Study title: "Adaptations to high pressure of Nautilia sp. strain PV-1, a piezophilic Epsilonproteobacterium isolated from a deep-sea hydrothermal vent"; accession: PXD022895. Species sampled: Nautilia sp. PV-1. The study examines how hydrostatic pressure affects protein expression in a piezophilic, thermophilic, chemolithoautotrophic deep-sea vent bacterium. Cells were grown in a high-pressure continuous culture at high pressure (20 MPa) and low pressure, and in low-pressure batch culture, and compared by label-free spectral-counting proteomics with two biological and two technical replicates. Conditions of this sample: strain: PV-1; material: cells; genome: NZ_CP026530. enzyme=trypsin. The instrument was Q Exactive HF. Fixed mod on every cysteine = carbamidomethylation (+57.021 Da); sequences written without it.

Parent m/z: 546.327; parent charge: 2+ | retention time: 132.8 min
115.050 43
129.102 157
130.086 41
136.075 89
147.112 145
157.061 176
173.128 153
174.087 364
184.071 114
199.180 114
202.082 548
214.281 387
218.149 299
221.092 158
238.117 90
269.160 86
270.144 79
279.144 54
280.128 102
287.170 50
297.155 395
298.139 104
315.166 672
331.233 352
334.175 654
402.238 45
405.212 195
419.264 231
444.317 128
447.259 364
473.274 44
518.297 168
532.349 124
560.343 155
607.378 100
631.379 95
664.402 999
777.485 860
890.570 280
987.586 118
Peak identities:
  664.402 y6
  777.485 y7
  315.166 b3
  334.175 int. IGY
  202.082 b2
  297.155 b3-H2O
  174.087 a2
  447.259 int. LIGY
  331.233 y3
  218.149 y2
  890.570 y8
  221.092 int. GY
  129.102 y1-H2O
  147.112 y1
  444.317 y4
  184.071 b2-H2O
  298.139 b3-NH3
  607.378 y5
  136.075 Imm-Y
  287.170 a3
  130.086 y1-NH3
Plausible peptides: {"NSLIGYLIAK": "99%"}
Formula: C51H86N12O14 | Explained intensity: 74% | Bonds covered: 8 of 9 | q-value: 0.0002 | Protein: Cytochrome c-type protein (napC, B9L8L7) | Neutral mass: 1090.639 Da | Order taken from the database: N1-S2